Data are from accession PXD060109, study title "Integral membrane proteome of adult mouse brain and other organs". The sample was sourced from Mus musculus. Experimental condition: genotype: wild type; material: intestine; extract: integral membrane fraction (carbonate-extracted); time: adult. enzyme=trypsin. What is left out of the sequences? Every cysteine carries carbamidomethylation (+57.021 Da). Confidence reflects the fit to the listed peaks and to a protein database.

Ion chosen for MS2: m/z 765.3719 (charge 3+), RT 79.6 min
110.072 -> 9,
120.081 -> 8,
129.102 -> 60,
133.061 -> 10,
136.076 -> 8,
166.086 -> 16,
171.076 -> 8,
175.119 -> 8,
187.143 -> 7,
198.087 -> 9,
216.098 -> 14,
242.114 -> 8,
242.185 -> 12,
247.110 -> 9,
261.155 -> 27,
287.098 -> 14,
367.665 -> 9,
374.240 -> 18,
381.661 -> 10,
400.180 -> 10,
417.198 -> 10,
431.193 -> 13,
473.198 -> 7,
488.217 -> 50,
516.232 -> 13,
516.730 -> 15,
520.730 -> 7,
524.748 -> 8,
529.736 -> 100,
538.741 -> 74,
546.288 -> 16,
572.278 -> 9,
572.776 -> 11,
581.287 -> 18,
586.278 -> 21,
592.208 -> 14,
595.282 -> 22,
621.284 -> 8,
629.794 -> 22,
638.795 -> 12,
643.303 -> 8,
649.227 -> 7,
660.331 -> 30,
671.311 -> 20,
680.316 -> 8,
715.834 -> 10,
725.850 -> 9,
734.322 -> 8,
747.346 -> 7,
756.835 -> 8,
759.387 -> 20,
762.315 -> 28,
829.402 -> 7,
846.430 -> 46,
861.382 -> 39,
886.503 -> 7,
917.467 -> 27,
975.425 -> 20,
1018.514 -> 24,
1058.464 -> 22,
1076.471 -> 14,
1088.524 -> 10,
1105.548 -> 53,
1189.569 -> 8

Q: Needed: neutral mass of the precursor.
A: It comes to 2293.094 Da, via (m/z − 1.00728) × 3.

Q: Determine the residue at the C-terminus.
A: The residue is asparagine (N).

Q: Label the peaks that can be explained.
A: y1 +N 133.061, y2 +K 261.155, y3 +L 374.240, y5 +GD 546.288, y6 +N 660.331, y8 +SV 846.430, y9 +A 917.467, y10 +T 1018.514, y11 +S 1105.548, b5 592.208, b6 +G 649.227, b7 +L 762.315, b7^2 381.661, b8 +V 861.382, b8^2 431.193, b9 +N 975.425, b9^2 488.217, b10 +T 1076.471, b10^2 538.741, b11^2 +L 595.282, b12^2 +S 638.795, y6-17 643.303, y8-17 829.402, y11-17 1088.524, b10-18 1058.464, b10-18^2 529.736, b11-18^2 586.278, b12-18^2 629.794, b13-18^2 680.316, b14-18^2 715.834, a7 734.322, internal NT-18 198.087, internal NT 216.098, internal LK 242.185, internal NGD 287.098, internal NGDL 400.180, imm. H 110.072

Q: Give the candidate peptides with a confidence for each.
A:
* SDDHHGLVNTLSTASVNGDLKN 99%

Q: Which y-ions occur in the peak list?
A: y1, y2, y3, y5, y6, y8, y9, y10 and y11.

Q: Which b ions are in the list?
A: b5, b6, b7, b8, b9, b10, b11 and b12.

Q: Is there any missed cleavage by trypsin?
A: The number of missed sites is 1: after K21.